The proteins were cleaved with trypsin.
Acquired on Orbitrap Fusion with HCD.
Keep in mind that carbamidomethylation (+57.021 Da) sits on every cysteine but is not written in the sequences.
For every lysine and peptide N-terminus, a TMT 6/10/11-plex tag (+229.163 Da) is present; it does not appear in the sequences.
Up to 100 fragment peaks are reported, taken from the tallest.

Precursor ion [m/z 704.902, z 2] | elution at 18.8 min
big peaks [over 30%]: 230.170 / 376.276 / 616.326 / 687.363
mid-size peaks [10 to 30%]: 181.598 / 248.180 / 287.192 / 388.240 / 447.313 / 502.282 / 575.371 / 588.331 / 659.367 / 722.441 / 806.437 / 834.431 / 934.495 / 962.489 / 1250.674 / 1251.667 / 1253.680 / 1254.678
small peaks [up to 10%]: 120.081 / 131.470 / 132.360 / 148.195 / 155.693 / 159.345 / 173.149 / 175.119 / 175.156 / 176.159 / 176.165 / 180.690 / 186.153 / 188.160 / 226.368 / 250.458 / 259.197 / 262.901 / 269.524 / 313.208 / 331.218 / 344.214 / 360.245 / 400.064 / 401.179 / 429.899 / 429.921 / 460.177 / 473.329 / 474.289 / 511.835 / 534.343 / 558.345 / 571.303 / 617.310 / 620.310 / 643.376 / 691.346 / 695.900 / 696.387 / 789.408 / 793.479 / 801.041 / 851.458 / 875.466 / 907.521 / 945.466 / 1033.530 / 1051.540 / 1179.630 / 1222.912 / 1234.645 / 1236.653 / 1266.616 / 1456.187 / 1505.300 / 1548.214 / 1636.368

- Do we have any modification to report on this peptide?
  No modification to report.

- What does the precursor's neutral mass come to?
  1407.789 Da, calculated as (m/z − 1.00728) × 2.

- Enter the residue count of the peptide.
  9 residues in total.

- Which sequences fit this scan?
  GTNNAFQAK [0.99]

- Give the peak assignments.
  230.170	cleaved tag
616.326	b4
687.363	b5
376.276	y1
659.367	a5
447.313	y2
962.489	b7
834.431	b6
502.282	b3
575.371	y3
722.441	y4
806.437	a6
934.495	a7
287.192	b1
388.240	b2
588.331	a4
696.387	precursor-NH3^2
360.245	a2
259.197	a1
907.521	y6
793.479	y5
120.081	Imm-F
1033.530	b8
945.466	b7-NH3
474.289	a3
558.345	y3-NH3
695.900	precursor-H2O^2
401.179	int TNNA